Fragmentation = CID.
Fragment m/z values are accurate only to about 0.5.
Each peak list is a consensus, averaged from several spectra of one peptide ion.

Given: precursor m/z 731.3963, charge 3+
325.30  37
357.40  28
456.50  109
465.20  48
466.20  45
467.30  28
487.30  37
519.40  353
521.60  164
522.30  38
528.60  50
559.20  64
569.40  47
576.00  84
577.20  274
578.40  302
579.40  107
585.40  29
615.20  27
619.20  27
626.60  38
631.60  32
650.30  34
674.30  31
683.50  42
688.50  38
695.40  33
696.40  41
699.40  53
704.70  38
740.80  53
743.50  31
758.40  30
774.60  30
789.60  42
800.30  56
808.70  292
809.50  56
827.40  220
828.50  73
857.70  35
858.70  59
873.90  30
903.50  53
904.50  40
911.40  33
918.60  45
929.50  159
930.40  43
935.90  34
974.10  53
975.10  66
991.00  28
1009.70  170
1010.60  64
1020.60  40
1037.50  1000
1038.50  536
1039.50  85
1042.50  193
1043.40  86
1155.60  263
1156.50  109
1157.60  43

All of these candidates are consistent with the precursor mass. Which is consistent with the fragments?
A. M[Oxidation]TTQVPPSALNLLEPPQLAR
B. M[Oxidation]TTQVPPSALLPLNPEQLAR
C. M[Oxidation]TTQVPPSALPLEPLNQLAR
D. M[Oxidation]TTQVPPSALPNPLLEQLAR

M[Oxidation]TTQVPPSALLPLNPEQLAR, option B.

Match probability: 99%
Annotated peaks: 487.30 is y4; 519.40 is y9^2; 521.60 is b10^2; 559.20 is b5-18; 576.00 is y10^2; 577.20 is b5; 578.40 is b11^2; 674.30 is b6; 683.50 is b13^2; 695.40 is y6-18; 808.70 is y15^2; 827.40 is y7; 828.50 is y7 13C; 911.40 is b9-18; 929.50 is b9; 930.40 is b9 13C; 974.10 is b18^2; 1009.70 is b19^2; 1037.50 is y9; 1038.50 is y9 13C; 1042.50 is b10; 1043.40 is b10 13C; 1155.60 is b11; 1156.50 is b11 13C